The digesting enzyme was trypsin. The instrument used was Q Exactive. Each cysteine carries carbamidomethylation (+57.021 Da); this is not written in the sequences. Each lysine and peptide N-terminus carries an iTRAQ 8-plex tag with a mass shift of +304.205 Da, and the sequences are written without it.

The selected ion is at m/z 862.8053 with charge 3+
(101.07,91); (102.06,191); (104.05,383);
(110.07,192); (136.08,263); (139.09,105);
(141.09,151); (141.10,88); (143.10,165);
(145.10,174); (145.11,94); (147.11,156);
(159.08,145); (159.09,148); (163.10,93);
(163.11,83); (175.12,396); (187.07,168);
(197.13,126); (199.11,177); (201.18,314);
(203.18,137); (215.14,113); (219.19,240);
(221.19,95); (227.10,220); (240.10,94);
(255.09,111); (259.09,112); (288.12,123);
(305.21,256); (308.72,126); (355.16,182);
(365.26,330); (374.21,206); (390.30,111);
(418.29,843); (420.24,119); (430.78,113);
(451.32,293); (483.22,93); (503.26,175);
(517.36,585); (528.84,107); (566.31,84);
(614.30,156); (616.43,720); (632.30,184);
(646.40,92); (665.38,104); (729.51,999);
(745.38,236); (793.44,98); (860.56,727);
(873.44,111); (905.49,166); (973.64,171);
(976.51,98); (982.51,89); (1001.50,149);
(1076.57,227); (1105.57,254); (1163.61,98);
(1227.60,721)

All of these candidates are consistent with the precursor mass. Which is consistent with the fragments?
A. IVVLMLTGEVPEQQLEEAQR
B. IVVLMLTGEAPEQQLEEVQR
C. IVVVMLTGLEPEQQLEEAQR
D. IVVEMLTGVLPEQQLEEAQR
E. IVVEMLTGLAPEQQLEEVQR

A
b and y ions matched: 15 for A, 7 for B, 12 for C, 12 for D and 4 for E.

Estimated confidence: 99%
Labelled peaks:
729.51: b4
418.29: b1
860.56: b5
1227.60: y10
616.43: b3
517.36: b2
175.12: y1
104.05: Imm-M
745.38: y6
1076.57: y19-NH3++
227.10: int(PE)
374.21: y3
102.06: Imm-E
632.30: y5
355.16: int(PEQ)
199.11: int(PE-CO)
503.26: y4
973.64: b6
187.07: int(GE)
614.30: y10++
1001.50: y8
159.08: int(TG)
197.13: int(VP)
288.12: int(TGE)
215.14: int(LT)
259.09: int(EE)
873.44: y7
390.30: a1
483.22: int(PEQQ)
101.07: Imm-Q